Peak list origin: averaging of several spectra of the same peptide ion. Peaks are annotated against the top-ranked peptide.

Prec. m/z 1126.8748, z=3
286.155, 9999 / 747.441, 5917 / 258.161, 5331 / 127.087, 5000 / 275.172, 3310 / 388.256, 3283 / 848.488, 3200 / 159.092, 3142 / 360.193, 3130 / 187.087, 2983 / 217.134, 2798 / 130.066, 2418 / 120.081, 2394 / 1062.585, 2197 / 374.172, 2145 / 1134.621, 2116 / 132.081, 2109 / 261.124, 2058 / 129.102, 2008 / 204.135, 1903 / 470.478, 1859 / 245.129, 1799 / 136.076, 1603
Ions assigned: 120.081: immonium F, 129.102: y1-H2O, 136.076: immonium Y, 159.092: immonium W, 204.135: y2, 217.134: PF-CO internal, 245.129: PF internal, 258.161: a2, 261.124: PY internal, 275.172: y3, 286.155: b2, 360.193: PYV internal, 374.172: PFE internal, 388.256: y4, 747.441: y7, 848.488: y8, 1062.585: y10
Shortlist:
#1 VWVNNQEVMEHQGGYTPFEADVTPYVIAGK	weak

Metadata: The biological source of the sample is Escherichia coli. Peptide fragmentation: HCD.